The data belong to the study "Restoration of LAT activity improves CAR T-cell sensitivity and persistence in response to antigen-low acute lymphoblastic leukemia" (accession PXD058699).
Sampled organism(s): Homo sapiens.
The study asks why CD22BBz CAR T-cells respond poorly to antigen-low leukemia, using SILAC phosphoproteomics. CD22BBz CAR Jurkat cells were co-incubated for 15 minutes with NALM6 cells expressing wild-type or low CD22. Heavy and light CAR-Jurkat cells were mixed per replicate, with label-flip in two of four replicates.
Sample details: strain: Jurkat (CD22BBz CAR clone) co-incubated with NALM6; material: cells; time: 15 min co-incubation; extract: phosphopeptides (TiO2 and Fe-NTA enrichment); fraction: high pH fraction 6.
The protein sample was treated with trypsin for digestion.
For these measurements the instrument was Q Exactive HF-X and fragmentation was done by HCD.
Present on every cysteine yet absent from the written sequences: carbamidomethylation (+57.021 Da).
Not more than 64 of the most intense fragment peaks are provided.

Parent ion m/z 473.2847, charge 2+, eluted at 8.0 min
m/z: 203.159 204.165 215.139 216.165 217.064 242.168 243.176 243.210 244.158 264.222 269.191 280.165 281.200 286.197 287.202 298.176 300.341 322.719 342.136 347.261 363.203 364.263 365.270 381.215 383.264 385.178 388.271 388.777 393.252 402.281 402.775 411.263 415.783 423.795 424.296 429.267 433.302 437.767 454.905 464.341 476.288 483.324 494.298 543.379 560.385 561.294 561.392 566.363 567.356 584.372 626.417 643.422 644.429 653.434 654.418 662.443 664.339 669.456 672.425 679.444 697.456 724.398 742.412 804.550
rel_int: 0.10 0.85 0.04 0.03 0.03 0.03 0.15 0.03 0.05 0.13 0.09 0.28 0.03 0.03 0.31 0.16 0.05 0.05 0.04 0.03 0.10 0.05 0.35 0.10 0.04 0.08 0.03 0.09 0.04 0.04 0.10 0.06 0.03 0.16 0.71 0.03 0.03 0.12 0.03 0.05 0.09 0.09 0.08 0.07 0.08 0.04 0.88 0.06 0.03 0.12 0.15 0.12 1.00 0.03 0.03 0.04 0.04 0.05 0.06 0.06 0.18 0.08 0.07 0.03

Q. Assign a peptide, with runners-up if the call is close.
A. AK[+4.0251]T[+79.9663]PVTLK[+4.0251], very high, 99%

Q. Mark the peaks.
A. 204.17 -> b2 | 215.14 -> internal TL | 242.17 -> b5-H3PO4++ | 264.22 -> y2 | 280.17 -> internal PVT-H2O | 281.20 -> y5++ | 287.20 -> b3-H3PO4 | 298.18 -> internal PVT | 322.72 -> y6-H3PO4++ | 347.26 -> y3-H2O | 365.27 -> y3 | 385.18 -> b3 | 388.78 -> y7-H3PO4++ | 411.26 -> internal PVTL | 424.30 -> prec-H3PO4++ | 437.77 -> y7++ | 464.34 -> y4 | 483.32 -> b5-H3PO4 | 543.38 -> y5-H2O | 561.39 -> y5 | 584.37 -> b6-H3PO4 | 644.43 -> y6-H3PO4 | 664.34 -> b6-H2O | 697.46 -> b7-H3PO4 | 724.40 -> y6-H2O | 742.41 -> y6

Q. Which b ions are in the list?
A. b2 and b3.

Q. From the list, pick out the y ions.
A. y2, y3, y4, y5, y6 and y7.

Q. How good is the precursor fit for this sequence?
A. Calc. m/z 473.2847, error +0.1 ppm.